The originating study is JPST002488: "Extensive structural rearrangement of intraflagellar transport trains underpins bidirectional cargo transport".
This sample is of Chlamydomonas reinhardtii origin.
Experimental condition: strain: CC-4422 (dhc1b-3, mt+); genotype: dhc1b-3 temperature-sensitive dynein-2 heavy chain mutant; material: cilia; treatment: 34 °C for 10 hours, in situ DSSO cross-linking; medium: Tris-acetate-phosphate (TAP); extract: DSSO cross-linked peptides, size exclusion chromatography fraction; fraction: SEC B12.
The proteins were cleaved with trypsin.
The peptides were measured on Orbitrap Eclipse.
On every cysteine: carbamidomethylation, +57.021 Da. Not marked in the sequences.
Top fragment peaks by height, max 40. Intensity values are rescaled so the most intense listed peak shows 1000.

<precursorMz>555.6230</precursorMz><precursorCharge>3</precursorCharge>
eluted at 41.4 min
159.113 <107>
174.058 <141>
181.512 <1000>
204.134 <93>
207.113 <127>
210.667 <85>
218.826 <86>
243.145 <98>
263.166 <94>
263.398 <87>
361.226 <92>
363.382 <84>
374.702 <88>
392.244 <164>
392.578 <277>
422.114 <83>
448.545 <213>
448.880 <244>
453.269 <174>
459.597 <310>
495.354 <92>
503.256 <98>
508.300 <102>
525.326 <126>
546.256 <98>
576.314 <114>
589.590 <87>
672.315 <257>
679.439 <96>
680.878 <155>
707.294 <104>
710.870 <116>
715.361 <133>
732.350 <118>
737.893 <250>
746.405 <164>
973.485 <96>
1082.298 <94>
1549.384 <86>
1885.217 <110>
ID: (+42.01)-MDSDLRPSPVPRPR, probability 0.90
Bond coverage: 5 of 13; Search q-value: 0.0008; Taxon: Chlamydomonas reinhardtii; Neutral mass: 1663.847 Da; Residues the ladder does not order: S3-R6, P7-S8, P9-V10, P11-R14
Explained peaks:
525.33 y(4)+
263.17 y(4)++
361.23 y(6)++
453.27 y(8)++
459.60 y(12)+++
746.41 y(13)++
174.06 b(1)+
508.30 y(4)-NH3+
737.89 y(13)-NH3++